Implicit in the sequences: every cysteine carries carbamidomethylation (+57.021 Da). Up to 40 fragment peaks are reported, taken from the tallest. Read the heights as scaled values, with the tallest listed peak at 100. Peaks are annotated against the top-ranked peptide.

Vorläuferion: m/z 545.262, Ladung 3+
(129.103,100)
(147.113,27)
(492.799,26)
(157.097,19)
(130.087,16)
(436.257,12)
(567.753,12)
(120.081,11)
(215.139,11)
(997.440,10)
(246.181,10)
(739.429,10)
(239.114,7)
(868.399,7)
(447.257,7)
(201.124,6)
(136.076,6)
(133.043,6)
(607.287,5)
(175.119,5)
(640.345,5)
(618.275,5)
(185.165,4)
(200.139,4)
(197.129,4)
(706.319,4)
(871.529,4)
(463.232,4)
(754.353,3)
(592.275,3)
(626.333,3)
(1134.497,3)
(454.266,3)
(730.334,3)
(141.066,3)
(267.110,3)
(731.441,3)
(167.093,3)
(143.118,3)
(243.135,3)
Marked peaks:
  147.113 y1
  246.181 y2
  447.257 y4
  607.287 y5
  754.353 y6
  868.399 y7
  997.440 y8
  1134.497 y9
  567.753 y9++
  618.275 y10++
  157.097 b2
  130.087 y1-NH3
  730.334 y12-H2O++
  129.103 a2
  197.129 int. LT-H2O
  215.139 int. LT
  239.114 int. TH
  243.135 int. EL
  267.110 int. HE
  120.081 F immonium
  133.043 C(cam) immonium
Assignment: GVELTHENFCSNVK
Match confidence: 99%
PTMs: only the fixed ones
Calculated mass: 1632.7566 Da
Explained intensity: 71%
Bonds covered: 10 of 13
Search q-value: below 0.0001
Neutral mass: 1632.764 Da
Order not fixed by the main ion series: G1-V2, E3-L4, S11-N12

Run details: Species of origin: Phaeodactylum tricornutum. Conditions of this sample: material: cells. The digest was prepared with trypsin. These spectra were measured on Q Exactive Plus.